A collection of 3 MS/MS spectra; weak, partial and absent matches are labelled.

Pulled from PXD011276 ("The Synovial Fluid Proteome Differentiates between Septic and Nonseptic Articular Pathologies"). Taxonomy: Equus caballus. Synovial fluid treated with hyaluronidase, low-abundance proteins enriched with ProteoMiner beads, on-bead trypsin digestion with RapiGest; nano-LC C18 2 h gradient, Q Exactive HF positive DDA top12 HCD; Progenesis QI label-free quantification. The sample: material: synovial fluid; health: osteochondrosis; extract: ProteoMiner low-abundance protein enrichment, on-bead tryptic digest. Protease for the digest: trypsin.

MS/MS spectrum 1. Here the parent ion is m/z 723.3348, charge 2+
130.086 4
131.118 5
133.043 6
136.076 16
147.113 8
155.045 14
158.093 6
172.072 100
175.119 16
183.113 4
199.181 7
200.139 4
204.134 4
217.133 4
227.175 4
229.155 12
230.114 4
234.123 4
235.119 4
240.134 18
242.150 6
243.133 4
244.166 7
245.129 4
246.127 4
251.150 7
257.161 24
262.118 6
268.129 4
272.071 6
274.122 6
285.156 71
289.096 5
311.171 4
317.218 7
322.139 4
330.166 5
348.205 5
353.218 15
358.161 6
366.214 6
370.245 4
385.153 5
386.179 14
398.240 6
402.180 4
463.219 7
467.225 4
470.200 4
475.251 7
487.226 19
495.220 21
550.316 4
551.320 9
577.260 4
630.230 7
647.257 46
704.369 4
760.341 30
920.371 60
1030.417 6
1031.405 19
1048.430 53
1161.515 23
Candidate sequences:
1. GNLLQC(+57.02)IC(+57.02)TGN(-17.03)GR, probability 70%
Interpreted peaks:
133.043 → imm C(cam)
155.045 → b2-NH3+
158.093 → y1-NH3+
172.072 → b2+
175.119 → y1+
199.181 → LL-CO internal
227.175 → LL internal
242.150 → LQ internal
246.127 → C(+57.02)I-CO internal
257.161 → a3+
268.129 → b3-NH3+
274.122 → C(+57.02)I internal
285.156 → b3+
289.096 → QC(+57.02) internal
370.245 → a4+
386.179 → y4+
398.240 → b4+
402.180 → LQC(+57.02) internal
470.200 → y5-NH3+
487.226 → y5+
630.230 → y6-NH3+
647.257 → y6+
760.341 → y7+
920.371 → y8+
1030.417 → y9-H2O+
1031.405 → y9-NH3+
1048.430 → y9+
1161.515 → y10+

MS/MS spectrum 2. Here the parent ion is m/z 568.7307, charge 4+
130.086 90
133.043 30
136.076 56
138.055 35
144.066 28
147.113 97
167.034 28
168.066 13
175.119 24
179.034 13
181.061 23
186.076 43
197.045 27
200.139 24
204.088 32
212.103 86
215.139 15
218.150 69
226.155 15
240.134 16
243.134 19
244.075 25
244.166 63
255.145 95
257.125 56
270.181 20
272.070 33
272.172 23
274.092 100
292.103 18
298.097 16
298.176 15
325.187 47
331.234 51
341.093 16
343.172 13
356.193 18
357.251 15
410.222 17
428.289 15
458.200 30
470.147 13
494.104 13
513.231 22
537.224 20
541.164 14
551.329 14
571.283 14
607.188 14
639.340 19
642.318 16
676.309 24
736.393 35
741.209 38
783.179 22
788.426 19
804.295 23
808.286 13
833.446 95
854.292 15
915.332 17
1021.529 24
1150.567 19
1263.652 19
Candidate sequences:
1. EC(+57.02)C(+57.02)HGDLLEC(+57.02)ADDRADLAK plus an aluminium ion in place of three protons (+23.958 Da), site not determined, probability 40%
Interpreted peaks:
130.086 → y1-NH3+
133.043 → imm C(cam)
147.113 → y1+
200.139 → y2-H2O+
218.150 → y2+
331.234 → y3+
783.179 → b6+
788.426 → y7+

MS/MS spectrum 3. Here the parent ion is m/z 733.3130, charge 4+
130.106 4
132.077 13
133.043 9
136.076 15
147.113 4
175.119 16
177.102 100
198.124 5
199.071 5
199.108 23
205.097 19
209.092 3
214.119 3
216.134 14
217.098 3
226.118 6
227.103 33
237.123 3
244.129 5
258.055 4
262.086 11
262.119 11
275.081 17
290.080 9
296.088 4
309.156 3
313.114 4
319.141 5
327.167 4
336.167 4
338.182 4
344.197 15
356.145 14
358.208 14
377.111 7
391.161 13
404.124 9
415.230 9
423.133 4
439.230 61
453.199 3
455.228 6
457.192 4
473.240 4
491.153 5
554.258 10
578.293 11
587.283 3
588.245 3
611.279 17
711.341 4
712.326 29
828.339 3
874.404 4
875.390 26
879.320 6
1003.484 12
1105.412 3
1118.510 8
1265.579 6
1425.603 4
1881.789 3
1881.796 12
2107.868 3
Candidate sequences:
1. GFNC(+57.02)ESKPEPEETC(+57.02)FDKYTGN(+0.98)TYR, probability 99%
Chemical formula: C125H180N32O46S2
Precursor error: +2.0 ppm
Backbone bonds with an ion: 14 of 23
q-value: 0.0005
Residues the ladder does not order: G1-F2, C4-E9, P10-T13
Interpreted peaks:
133.043 → imm C(cam)
136.076 → imm Y
175.119 → y1+
177.102 → a2+
198.124 → SK-H2O internal
199.108 → PE-CO internal
205.097 → b2+
209.092 → PE-H2O internal
216.134 → SK internal
227.103 → PE internal
244.129 → DK internal
262.086 → TC(+57.02) internal
262.119 → FN internal
275.081 → NC(+57.02) internal
290.080 → C(+57.02)E internal
319.141 → b3+
338.182 → y2+
356.145 → EPE internal
377.111 → C(+57.02)ES internal
404.124 → NC(+57.02)E internal
423.133 → C(+57.02)FD internal
439.230 → y3+
453.199 → PEPE internal
457.192 → PEET internal
491.153 → NC(+57.02)ES internal
554.258 → y4+
611.279 → y5+
712.326 → y6+
875.390 → y7+
1003.484 → y8+
1118.510 → y9+
1265.579 → y10+
1425.603 → y11+
1881.796 → y15+